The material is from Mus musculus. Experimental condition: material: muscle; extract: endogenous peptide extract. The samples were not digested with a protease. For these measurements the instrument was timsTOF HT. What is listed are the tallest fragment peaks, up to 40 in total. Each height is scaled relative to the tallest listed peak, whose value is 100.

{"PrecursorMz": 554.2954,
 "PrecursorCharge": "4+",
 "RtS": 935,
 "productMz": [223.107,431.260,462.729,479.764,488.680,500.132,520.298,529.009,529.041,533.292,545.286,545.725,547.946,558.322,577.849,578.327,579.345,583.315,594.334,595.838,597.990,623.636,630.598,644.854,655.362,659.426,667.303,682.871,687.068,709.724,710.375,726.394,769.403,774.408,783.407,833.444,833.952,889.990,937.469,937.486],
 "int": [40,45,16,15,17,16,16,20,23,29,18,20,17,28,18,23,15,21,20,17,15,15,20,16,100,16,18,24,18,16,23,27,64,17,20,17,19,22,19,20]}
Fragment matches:
y4	431.260
y5	578.327
y10	937.469
y11++	533.292
y16++	769.403
y17++	833.444
y18++	889.990
y20+++	655.362
y21+++	709.724
b13++	682.871
b16++	783.407
y13-H2O++	644.854
b16-H2O++	774.408
a2	223.107
y17++ M+1	833.952
Candidate: SYGQLKSSGQLKSGGSAFGQVK
P(correct): 99%
Error: +3.8 ppm
Bond coverage: 11 of 21
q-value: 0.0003
Neutral mass: 2213.152 Da
Stretches of unproven order: G3-Q4, S7-L11, G14-S16, G19-K22